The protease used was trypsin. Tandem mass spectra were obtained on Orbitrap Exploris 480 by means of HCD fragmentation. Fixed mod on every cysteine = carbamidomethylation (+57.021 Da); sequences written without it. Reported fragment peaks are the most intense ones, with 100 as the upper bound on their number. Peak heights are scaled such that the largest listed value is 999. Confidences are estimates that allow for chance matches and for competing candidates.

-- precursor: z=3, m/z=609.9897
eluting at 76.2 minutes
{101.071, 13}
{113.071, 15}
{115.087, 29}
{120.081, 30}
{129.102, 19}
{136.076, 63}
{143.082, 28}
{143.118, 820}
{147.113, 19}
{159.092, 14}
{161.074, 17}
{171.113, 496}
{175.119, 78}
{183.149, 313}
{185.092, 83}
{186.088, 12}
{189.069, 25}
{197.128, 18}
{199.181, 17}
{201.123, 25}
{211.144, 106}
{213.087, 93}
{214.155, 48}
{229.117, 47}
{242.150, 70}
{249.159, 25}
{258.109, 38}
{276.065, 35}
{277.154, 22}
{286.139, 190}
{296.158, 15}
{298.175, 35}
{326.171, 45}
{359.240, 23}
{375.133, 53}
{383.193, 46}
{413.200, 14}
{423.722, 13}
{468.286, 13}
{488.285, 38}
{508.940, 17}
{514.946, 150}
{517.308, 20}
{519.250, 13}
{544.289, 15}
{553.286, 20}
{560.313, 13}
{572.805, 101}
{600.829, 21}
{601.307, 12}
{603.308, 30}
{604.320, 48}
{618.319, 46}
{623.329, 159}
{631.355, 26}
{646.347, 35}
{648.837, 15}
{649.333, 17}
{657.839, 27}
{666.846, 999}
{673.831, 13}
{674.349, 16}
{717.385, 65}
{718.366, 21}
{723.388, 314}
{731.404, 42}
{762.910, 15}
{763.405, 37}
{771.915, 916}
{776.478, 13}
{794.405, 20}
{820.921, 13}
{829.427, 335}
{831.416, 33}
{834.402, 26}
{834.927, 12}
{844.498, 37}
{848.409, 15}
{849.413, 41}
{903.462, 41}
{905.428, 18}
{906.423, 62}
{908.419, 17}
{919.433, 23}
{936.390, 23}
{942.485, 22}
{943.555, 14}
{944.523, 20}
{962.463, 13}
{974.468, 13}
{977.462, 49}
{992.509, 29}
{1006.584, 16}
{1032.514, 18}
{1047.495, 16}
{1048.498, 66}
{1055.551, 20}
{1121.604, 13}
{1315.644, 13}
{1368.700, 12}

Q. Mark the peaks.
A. 101.071 = imm Q; 143.118 = a2; 171.113 = b2; 175.119 = y1; 183.149 = int(PI-CO); 185.092 = int(DP-CO); 186.088 = int(GQ); 201.123 = int(IS); 211.144 = int(PI); 213.087 = int(DP); 214.155 = int(QL-CO); 229.117 = int(LD); 242.150 = int(QL); 286.139 = b3; 298.175 = int(PIS); 326.171 = int(LDP); 359.240 = y3; 383.193 = b4; 413.200 = int(DPIS); 423.722 = y7²⁺; 488.285 = y4; 514.946 = y14³⁺; 553.286 = y15³⁺; 572.805 = y10²⁺; 603.308 = y5; 604.320 = parent-NH3³⁺; 623.329 = y11²⁺; 657.839 = y12-H2O²⁺; 666.846 = y12²⁺; 723.388 = y13²⁺; 762.910 = y14-H2O²⁺; 763.405 = y14-NH3²⁺; 771.915 = y14²⁺; 820.921 = y15-NH3²⁺; 829.427 = y15²⁺

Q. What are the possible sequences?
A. GLDPISTGQLSRDEIAR (confident)